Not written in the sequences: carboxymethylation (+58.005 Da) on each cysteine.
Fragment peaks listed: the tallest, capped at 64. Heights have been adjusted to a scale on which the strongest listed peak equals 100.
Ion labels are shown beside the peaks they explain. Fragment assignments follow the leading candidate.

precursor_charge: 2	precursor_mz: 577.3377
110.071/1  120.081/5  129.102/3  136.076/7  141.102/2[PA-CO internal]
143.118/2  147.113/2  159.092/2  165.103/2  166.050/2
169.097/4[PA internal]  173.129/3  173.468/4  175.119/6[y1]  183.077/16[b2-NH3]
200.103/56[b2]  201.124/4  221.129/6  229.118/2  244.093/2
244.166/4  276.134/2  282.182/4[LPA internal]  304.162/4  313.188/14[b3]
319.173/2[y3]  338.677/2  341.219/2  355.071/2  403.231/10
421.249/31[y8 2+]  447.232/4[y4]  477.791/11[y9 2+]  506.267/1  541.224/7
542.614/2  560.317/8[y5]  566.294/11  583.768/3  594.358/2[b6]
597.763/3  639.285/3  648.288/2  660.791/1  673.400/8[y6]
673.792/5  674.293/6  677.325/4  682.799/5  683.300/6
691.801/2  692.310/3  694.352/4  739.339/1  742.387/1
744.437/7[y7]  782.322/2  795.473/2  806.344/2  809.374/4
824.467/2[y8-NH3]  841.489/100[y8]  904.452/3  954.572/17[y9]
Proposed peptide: AQLPALLQSGR
Conf.: 99%
Next best: none
Elemental formula: C50H88N16O15; Monoisotopic mass: 1152.6615 Da; Error: -0.6 ppm; Matched intensity: 65%; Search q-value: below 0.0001; Neutral mass: 1152.661 Da; Order taken from the database: A1-Q2, S9-G10

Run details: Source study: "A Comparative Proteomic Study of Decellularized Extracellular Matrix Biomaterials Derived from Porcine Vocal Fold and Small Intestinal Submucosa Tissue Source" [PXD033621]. The sample comes from Sus scrofa. Recorded for this sample: material: vocal fold; treatment: decellularized. Digestion protease: trypsin. Mass spectrometer used: Orbitrap Fusion.